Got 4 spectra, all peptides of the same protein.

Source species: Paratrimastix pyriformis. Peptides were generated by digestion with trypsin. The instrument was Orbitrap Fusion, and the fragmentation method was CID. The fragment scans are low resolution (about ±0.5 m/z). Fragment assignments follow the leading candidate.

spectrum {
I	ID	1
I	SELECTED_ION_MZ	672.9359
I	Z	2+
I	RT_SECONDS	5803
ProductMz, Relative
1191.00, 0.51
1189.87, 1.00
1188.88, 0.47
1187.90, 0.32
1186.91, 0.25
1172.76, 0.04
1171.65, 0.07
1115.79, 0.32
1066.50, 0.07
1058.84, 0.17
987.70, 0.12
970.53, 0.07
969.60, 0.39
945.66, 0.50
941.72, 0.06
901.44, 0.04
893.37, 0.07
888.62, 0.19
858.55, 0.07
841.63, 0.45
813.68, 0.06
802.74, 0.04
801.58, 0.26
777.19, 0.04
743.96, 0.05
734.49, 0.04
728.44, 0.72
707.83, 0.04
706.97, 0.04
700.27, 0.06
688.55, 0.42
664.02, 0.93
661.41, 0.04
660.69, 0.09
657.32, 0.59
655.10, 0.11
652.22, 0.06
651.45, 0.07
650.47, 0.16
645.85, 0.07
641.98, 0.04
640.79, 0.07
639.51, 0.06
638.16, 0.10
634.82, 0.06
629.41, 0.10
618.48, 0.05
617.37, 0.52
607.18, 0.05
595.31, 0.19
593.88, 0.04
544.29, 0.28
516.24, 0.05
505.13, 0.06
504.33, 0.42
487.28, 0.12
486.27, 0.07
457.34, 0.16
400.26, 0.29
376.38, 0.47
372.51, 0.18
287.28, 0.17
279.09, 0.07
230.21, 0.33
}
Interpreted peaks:
376.38,y1 +K(tmt)
504.33,y2 +Q
617.37,y3 +L
688.55,y4 +A
801.58,y5 +L
888.62,y6 +S
945.66,y7 +G
1058.84,y8 +L
287.28,b1 +(tmt)-G
400.26,b2 +L
457.34,b3 +G
544.29,b4 +S
657.32,b5 +L
728.44,b6 +A
841.63,b7 +L
969.60,b8 +Q
486.27,y2-H2O
487.28,y2-NH3
639.51,b5-H2O
372.51,a2
629.41,a5
813.68,a7
941.72,a8
664.02,prec-H2O++
618.48,y3 13C
802.74,y5 13C
970.53,b8 13C
Peptide matches:
1. (tmt)-GLGSLALQK(tmt) (confidence 99%)

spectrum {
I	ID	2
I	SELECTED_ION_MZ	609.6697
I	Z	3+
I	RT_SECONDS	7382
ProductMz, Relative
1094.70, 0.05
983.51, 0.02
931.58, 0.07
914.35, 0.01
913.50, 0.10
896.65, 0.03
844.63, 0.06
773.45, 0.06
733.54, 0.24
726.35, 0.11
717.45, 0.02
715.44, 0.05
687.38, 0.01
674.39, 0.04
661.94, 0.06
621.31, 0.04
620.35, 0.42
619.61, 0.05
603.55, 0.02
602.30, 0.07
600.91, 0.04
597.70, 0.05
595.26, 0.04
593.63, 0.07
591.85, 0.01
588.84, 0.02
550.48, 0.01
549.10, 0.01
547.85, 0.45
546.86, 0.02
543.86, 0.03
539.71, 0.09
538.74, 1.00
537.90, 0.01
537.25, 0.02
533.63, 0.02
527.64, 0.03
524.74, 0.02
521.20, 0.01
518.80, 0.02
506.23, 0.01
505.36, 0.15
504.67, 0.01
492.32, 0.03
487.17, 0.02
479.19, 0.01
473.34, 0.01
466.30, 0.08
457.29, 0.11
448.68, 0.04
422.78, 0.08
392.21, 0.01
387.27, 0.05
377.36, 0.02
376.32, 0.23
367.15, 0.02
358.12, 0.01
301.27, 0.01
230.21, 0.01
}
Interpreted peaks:
376.32,y1 +K(tmt)
505.36,y2 +E
620.35,y3 +D
733.54,y4 +L
896.65,y5 +Y
492.32,y6++ +S
674.39,b4
773.45,b5 +V
844.63,b6 +A
422.78,b6++
931.58,b7 +S
466.30,b7++
1094.70,b8 +Y
547.85,b8++
661.94,b10++ +LD
726.35,b11++ +E
602.30,y3-H2O
913.50,b7-H2O
457.29,b7-H2O++
538.74,b8-H2O++
717.45,b11-H2O++
377.36,y1 13C
506.23,y2 13C
621.31,y3 13C
914.35,b7-H2O 13C
Peptide matches:
1. (tmt)-APEFVASYLDEK(tmt) (confidence 99%)

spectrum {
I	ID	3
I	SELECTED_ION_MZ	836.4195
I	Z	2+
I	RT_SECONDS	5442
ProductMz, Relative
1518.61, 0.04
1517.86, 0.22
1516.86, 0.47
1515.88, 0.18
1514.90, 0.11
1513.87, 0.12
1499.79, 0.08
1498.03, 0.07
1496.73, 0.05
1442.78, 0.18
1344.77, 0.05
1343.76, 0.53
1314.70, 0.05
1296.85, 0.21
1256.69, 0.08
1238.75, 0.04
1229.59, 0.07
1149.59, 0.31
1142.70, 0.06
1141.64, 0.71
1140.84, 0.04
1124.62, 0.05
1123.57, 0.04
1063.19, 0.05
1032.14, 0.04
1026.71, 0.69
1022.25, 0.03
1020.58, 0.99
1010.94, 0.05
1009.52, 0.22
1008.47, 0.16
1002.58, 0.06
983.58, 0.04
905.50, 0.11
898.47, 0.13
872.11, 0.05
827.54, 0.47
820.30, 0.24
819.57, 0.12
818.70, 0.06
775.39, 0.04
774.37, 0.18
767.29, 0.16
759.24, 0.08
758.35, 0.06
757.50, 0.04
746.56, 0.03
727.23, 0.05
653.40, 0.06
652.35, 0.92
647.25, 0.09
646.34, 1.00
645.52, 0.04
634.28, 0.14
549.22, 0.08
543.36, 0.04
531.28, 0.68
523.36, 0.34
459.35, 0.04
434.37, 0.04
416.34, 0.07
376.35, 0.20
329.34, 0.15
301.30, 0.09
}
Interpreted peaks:
376.35,y1 +K(tmt)
523.36,y2 +F
652.35,y3 +E
767.29,y4 +D
898.47,y5 +M
1026.71,y6 +Q
1141.64,y7 +D
1256.69,y8 +D
1343.76,y9 +S
329.34,b1 +(tmt)-V
416.34,b2 +S
531.28,b3 +D
646.34,b4 +D
774.37,b5 +Q
905.50,b6 +M
1020.58,b7 +D
1149.59,b8 +E
1296.85,b9 +F
1008.47,y6-H2O
1009.52,y6-NH3
1123.57,y7-H2O
1124.62,y7-NH3
1238.75,y8-H2O
757.50,b5-NH3
1002.58,b7-H2O
301.30,a1
827.54,prec-H2O++
647.25,b4 13C
653.40,y3 13C
775.39,b5 13C
1142.70,y7 13C
1344.77,y9 13C
Peptide matches:
1. (tmt)-VSDDQMDEFK(tmt) (confidence 99%)

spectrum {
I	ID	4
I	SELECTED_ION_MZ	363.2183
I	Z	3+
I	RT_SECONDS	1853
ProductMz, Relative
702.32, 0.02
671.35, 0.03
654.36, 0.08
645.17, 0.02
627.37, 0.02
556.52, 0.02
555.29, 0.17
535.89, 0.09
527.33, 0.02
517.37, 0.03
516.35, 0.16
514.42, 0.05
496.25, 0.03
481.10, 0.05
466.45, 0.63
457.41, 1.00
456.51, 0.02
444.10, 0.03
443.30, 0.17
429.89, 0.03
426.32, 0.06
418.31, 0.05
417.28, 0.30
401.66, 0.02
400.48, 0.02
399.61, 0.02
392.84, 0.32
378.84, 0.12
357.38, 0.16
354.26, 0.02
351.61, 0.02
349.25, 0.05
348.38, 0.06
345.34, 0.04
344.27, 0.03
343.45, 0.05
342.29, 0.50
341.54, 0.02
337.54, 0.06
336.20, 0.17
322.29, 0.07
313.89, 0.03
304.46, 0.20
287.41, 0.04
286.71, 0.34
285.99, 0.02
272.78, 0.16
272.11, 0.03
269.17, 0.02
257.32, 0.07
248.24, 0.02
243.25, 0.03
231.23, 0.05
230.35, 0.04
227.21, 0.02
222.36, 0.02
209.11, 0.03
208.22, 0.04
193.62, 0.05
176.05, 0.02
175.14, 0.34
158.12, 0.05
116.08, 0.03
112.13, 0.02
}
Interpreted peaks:
175.14,y1 +R
417.28,y3 +IE
516.35,y4 +V
702.32,y6 +GE
443.30,b2 +(tmt)-RG
286.71,b3++ +E
671.35,b4 +V
336.20,b4++
392.84,b5++ +I
457.41,b6++ +E
158.12,y1-NH3
426.32,b2-NH3
555.29,b3-NH3
357.38,prec-H2O+++
418.31,y3 13C
517.37,y4 13C
Peptide matches:
1. (tmt)-RGEVIER (confidence 98%)

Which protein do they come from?
Eukaryotic translation initiation factor 3 subunit E (PAPYR_4895, A0ABQ8UM88).

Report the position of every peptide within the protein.
RGEVIER (665-671), APEFVASYLDEK (879-890), VSDDQMDEFK (974-983), GLGSLALQK (1101-1109).

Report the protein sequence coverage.
3% of the protein: 38 of 1235 residues.